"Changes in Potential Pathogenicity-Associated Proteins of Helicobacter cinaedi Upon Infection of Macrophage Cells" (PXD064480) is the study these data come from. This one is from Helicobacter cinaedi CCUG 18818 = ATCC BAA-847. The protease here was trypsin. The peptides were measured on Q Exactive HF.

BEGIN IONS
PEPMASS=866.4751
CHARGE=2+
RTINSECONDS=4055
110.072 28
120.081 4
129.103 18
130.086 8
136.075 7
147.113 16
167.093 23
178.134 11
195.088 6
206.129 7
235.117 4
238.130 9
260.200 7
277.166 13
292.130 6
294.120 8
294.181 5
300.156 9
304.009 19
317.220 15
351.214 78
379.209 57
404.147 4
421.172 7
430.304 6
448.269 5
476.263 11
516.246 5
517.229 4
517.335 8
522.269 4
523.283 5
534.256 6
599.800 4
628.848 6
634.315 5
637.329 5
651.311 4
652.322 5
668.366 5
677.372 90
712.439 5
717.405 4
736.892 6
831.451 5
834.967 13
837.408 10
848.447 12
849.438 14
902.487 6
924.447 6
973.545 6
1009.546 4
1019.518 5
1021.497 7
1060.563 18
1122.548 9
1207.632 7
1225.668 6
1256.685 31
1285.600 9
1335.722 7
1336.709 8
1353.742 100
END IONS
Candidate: IAGHPPVSAANAESLGLK
Reliability: confident
Modifications: none | Calculated monoisotopic mass: 1730.9315 Da | Matched intensity: 71% | Backbone bonds with an ion: 12 of 17 | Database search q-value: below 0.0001 | Measured neutral mass: 1730.936 Da | Order taken from the database: I1-H4, P6-V7, A12-E13
Annotation:
  110.072 imm. H
  129.103 y1-H2O
  130.086 y1-NH3
  147.113 y1
  167.093 internal GH-CO
  195.088 internal GH
  235.117 internal HP
  260.200 y2
  294.181 internal PPV
  317.220 y3
  351.214 a4
  379.209 b4
  430.304 y4
  448.269 a5
  476.263 b5
  517.335 y5
  522.269 y11-NH3 2+
  599.800 b13-NH3 2+
  628.848 y13 2+
  668.366 y14-H2O 2+
  677.372 y14 2+
  717.405 y7
  736.892 b16 2+
  831.451 y8
  902.487 y9
  973.545 y10
  1060.563 y11
  1256.685 y13
  1285.600 b14-NH3
  1335.722 y14-H2O
  1336.709 y14-NH3
  1353.742 y14